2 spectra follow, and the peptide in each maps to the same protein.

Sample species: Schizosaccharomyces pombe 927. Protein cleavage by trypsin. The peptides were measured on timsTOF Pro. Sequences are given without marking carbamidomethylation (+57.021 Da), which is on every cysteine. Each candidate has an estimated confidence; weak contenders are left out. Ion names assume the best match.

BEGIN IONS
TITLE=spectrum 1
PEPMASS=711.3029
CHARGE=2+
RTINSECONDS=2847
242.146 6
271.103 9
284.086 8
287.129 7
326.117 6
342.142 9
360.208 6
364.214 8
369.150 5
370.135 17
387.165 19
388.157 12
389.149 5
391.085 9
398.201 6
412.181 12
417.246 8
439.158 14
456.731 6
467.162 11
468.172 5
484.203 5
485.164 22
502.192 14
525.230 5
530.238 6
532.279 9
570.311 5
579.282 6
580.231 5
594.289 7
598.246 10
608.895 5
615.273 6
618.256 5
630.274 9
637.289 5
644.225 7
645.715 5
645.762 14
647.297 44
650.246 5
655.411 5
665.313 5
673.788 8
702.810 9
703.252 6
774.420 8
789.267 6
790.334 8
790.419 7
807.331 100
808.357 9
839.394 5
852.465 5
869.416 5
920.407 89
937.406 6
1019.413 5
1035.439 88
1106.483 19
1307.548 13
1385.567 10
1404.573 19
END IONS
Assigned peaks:
m/z 369.15: b5-H2O
m/z 370.14: b5-NH3
m/z 387.17: b5
m/z 389.15: int DLC
m/z 417.25: y3
m/z 485.16: b6-NH3
m/z 502.19: b6
m/z 532.28: y4
m/z 598.25: b7-NH3
m/z 615.27: b7
m/z 630.27: y5-NH3
m/z 645.76: y11-NH3++
m/z 647.30: y5
m/z 673.79: y12-H2O++
m/z 807.33: y6
m/z 920.41: y7
m/z 1035.44: y8
m/z 1106.48: y9
m/z 1307.55: y11
Rank 1: GGSNADLCDDIER
Posterior probability: 99%

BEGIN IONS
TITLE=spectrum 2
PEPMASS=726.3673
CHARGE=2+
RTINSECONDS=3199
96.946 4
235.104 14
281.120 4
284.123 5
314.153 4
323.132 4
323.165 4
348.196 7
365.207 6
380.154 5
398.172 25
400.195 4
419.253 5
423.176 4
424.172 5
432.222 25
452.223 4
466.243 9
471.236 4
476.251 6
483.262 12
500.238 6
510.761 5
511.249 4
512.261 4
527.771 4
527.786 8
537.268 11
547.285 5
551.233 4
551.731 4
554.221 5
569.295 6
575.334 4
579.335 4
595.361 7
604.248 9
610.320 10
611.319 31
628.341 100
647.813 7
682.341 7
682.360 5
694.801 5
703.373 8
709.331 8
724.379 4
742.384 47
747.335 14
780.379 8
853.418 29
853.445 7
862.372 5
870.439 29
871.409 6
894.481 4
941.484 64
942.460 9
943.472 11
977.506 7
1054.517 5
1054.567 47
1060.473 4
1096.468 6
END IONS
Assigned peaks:
m/z 235.10: b2
m/z 380.15: b3-H2O
m/z 398.17: b3
m/z 432.22: y4
m/z 471.24: y9++
m/z 476.25: int YLAQ
m/z 483.26: a4
m/z 511.25: b4
m/z 527.79: y10++
m/z 611.32: y6-NH3
m/z 628.34: y6
m/z 742.38: y7
m/z 853.42: y8-NH3
m/z 870.44: y8
m/z 941.48: y9
m/z 1054.57: y10
Rank 1: YAYLAQNPVGNNK
Posterior probability: 99%

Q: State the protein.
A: V-type proton ATPase subunit C (vma5, Q9HDW6).

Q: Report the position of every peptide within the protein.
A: GGSNADLCDDIER (15-27), YAYLAQNPVGNNK (344-356).

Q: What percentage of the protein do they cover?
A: The protein has 394 residues and they cover 26 of them (7%).